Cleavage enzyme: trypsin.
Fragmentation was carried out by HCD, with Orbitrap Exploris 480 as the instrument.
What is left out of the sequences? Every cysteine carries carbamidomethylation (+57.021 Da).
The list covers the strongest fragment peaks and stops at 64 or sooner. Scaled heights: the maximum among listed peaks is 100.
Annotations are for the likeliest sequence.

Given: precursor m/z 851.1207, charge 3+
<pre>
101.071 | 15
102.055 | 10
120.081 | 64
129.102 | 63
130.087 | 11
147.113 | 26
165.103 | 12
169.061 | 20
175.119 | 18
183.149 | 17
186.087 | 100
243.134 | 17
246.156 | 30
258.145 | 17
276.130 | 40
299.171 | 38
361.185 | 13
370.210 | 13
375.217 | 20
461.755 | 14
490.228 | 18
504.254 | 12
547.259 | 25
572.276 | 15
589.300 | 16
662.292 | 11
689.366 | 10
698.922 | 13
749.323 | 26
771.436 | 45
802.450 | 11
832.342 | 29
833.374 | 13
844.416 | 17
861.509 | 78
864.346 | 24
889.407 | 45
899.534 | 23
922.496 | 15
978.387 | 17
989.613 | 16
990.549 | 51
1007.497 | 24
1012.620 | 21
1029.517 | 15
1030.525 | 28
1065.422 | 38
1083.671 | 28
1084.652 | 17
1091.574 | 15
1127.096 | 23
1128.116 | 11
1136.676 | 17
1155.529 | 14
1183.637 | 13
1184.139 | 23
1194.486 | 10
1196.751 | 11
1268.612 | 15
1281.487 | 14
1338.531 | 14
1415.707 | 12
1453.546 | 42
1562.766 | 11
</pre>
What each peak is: y1 +K at 147.113 | y7 at 861.509 | y8 +K at 989.613 | y9 +F at 1136.676 | y11++ +LF at 698.922 | y16++ at 990.549 | y18++ +SD at 1091.574 | y19++ +A at 1127.096 | y20++ +L at 1183.637 | b2 +GQ at 186.087 | b3 +L at 299.171 | b4 +A at 370.210 | b6 +SD at 572.276 | b11 at 1155.529 | b12 +L at 1268.612 | b14 +FF at 1562.766 | y1-H2O at 129.102 | y1-NH3 at 130.087 | y2-H2O at 258.145 | b2-NH3 at 169.061 | Q immonium at 101.071 | E immonium at 102.055 | F immonium at 120.081 | y20++ iso1 at 1184.139
Likeliest peptide: GQLASDPKQDDLFFKPYIIVEK
Estimated probability: 0.99
Mods: none; Elemental formula: C119H183N27O35; Error: +1.3 ppm; Matched intensity: 45%; Bond coverage: 10 of 21; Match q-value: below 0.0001; Precursor neutral mass: 2550.340 Da; Residues the ladder does not order: G1-Q2, S5-D6, P7-D11, P16-E21